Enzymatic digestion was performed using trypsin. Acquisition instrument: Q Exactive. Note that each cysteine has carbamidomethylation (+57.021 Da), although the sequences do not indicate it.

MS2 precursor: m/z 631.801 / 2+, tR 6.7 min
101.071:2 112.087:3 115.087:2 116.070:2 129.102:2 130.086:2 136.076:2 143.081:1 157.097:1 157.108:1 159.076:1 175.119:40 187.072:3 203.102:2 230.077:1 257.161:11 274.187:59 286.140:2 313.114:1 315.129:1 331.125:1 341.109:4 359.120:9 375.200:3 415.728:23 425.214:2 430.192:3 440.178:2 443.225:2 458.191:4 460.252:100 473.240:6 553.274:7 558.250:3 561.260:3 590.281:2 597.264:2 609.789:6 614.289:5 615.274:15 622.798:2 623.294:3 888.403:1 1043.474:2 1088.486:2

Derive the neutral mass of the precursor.
Evaluating 2 × (m/z − 1.00728) gives 1261.587 Da.

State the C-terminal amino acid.
That is arginine (R).

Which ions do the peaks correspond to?
imm. R-NH3 112.087
y1-H2O 157.108
y1 175.119
b2 203.102
y3 375.200
y7++ 415.728
y8++ 473.240
y5 561.260
precursor-H2O++ 622.798
precursor-NH3++ 623.294
b8 888.403
y9-NH3 1043.474
b10 1088.486

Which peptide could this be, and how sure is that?
TTDDLRGEAER
Reliability: 99%

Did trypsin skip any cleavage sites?
Missed sites: 1, after R6.